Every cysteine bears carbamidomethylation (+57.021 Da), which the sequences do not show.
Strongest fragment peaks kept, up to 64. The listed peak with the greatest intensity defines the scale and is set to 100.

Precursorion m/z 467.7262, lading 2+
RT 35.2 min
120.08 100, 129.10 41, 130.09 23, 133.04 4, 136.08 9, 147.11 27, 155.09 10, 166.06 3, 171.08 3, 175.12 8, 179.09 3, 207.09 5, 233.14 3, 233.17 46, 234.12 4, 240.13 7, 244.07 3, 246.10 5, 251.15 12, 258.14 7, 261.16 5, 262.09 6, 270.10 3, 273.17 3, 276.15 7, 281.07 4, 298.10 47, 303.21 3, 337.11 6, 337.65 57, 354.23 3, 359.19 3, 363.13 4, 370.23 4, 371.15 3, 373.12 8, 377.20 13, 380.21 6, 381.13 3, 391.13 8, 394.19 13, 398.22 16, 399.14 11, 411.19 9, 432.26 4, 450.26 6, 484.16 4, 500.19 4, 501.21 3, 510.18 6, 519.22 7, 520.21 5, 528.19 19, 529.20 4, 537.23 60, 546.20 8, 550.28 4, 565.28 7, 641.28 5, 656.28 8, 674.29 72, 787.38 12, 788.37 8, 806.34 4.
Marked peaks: y1 +K (147.11), y2 +E (276.15), y3 +T (377.20), y4 +C (537.23), y5 +H (674.29), y5²⁺ (337.65), y6 +L (787.38), y6²⁺ (394.19), b2 +FL (261.16), b3 +H (398.22), y1-H2O (129.10), y1-NH3 (130.09), y2-H2O (258.14), y3-H2O (359.19), y4-H2O (519.22), y4-NH3 (520.21), y5-H2O (656.28), b3-H2O (380.21), b5-H2O (641.28), a2 (233.17), a3 (370.23), CT-H2O internal (244.07), LH internal (251.15), CT internal (262.09), HC-CO internal (270.10), HC internal (298.10), CTE-H2O internal (373.12), HCT-H2O internal (381.13), CTE internal (391.13), HCT internal (399.14), HCTE internal (528.19), imm F (120.08), imm C(cam) (133.04)
Possible sequences:
  FLHCTEK | 0.99
PTMs: only the fixed ones
Elemental formula: C41H63N11O12S
Intensity explained: 81%
Protein: U5 small nuclear ribonucleoprotein 200 kDa helicase (SNRNP200, O75643)
Residues: 1589-1595
Taxon: Homo sapiens
Measured neutral mass: 933.438 Da

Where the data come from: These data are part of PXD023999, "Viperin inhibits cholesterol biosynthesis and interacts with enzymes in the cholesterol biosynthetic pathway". Biological source: Homo sapiens. Digested with trypsin. Instrument and fragmentation method: Orbitrap Fusion, HCD.